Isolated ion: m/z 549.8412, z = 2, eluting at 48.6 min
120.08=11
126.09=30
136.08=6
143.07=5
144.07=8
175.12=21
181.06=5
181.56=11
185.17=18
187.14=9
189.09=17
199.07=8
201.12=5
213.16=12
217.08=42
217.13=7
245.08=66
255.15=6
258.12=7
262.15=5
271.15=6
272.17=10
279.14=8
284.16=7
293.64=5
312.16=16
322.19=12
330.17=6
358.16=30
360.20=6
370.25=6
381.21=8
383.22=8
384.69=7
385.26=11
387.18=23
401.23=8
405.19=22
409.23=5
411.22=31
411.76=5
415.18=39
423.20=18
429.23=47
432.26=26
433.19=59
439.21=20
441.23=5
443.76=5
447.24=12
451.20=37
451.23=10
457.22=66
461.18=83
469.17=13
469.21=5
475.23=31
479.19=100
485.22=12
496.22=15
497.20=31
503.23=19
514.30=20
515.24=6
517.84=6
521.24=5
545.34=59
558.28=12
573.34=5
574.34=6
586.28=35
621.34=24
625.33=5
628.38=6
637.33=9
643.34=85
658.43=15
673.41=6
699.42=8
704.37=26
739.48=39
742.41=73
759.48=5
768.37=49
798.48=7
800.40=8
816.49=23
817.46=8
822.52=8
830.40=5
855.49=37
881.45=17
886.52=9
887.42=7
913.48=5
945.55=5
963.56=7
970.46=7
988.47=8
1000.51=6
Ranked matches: {"IVM[+15.9949]PK[+42.0106]AIIR": "fairly high"}
Modified residues: oxidation on M3 and acetylation on K5
Elemental formula: C50H91N13O12S
Error: +4.3 ppm
Residues whose order the peaks leave open: I1-V2, P4-I8
Interpreted peaks: [(126.09, "immonium K(ac)-NH3"), (175.12, "y1"), (185.17, "a2"), (213.16, "b2"), (360.20, "b3"), (370.25, "y6(2+)"), (411.76, "y7-CH4SO(2+)"), (443.76, "y7(2+)"), (517.84, "precursor-CH4SO(2+)"), (739.48, "y6"), (822.52, "y7-CH4SO"), (886.52, "y7")]
Another precursor seems to contribute: DELVEELPR/2 at m/z 550.29, with b2 245.08, y2 272.17, b3 358.16, y3 385.26, y4 514.30, b5 586.28, y5 643.34, y6 742.41, y7 855.49

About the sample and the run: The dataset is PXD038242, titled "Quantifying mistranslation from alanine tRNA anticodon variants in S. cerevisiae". Taxon: Saccharomyces cerevisiae. Sample details: material: cells; medium: medium lacking leucine and uracil. Enzyme used for proteolysis: trypsin. The spectra come from Orbitrap Eclipse, and fragmentation was by HCD.